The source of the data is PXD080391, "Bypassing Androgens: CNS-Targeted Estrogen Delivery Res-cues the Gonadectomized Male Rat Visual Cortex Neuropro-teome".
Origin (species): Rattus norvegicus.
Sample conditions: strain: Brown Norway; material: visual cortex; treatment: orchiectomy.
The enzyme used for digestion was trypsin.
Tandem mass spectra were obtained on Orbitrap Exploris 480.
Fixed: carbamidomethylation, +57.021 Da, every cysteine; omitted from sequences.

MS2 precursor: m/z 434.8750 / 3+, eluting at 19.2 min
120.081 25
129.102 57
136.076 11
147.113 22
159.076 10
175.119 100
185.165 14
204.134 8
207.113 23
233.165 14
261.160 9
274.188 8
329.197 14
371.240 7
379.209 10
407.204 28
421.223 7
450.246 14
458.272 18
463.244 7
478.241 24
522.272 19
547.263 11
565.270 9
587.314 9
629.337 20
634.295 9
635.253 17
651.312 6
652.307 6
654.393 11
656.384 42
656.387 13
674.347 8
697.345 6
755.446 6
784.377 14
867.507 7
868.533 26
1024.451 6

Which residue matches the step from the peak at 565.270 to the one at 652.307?
Between the peaks lies a gap of 87.037, matching serine (S), for which the residue mass is 87.032.

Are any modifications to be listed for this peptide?
Yes - oxidation on M9.

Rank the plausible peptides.
  RSYASSETM[Oxidation]VR | near certain

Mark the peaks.
136.076 imm Y, 175.119 y_1, 274.188 y_2, 379.209 a_3, 407.204 b_3, 421.223 y_3, 450.246 a_4, 458.272 y_4-CH4SO, 478.241 b_4, 522.272 y_4, 547.263 b_5-H2O, 565.270 b_5, 587.314 y_5-CH4SO, 634.295 b_6-H2O, 651.312 y_5, 652.307 b_6, 674.347 y_6-CH4SO

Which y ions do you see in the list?
y1, y2, y3, y4 and y5.

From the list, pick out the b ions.
b3, b4, b5 and b6.

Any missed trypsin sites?
Missed sites: 1, after R1.